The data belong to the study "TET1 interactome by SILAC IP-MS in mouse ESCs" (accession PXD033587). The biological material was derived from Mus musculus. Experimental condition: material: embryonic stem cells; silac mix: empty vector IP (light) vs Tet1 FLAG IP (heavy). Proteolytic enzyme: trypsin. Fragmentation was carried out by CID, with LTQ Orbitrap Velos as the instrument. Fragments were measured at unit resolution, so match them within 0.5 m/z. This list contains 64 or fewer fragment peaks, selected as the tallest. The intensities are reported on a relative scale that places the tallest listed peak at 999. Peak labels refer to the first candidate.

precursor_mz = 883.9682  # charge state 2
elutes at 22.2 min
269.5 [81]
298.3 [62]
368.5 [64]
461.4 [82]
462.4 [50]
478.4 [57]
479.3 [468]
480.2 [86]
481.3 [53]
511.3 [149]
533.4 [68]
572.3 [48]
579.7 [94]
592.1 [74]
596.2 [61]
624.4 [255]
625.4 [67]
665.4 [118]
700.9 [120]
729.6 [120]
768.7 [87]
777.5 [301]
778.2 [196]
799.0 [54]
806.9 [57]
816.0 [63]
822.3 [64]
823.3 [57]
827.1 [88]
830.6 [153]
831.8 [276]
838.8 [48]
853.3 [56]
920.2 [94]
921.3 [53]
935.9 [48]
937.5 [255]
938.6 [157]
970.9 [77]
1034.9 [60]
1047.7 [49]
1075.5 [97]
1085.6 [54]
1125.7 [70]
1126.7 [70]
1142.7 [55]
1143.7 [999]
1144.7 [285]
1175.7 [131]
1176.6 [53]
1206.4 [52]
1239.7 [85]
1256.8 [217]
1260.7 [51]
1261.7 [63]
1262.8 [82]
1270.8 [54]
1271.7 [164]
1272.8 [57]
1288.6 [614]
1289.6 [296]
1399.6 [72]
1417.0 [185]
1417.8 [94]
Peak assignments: 461.4 = y4-H2O; 479.3 = y4; 480.2 = y4 M+1; 511.3 = b4; 572.3 = y10++; 624.4 = b5; 625.4 = b5 M+1; 729.6 = y6; 768.7 = y13-H2O++; 777.5 = y13++; 827.1 = y14++; 830.6 = y7; 937.5 = b8; 938.6 = b8 M+1; 1125.7 = y10-H2O; 1143.7 = y10; 1144.7 = y10 M+1; 1175.7 = b10; 1176.6 = b10 M+1; 1256.8 = y11; 1260.7 = a11; 1270.8 = b11-H2O; 1271.7 = b11-NH3; 1272.8 = b11-NH3 M+1; 1288.6 = b11; 1289.6 = b11 M+1; 1417.0 = y12; 1417.8 = y12 M+1
Peptide matches: {"NVHC[Carbamidomethyl]LPTDTHLPLNK[Label:13C(6)15N(2)]": 0.99}
Molecular formula: C70[13C]6H123N21[15N]2O23S
Theoretical neutral mass: 1765.9025 Da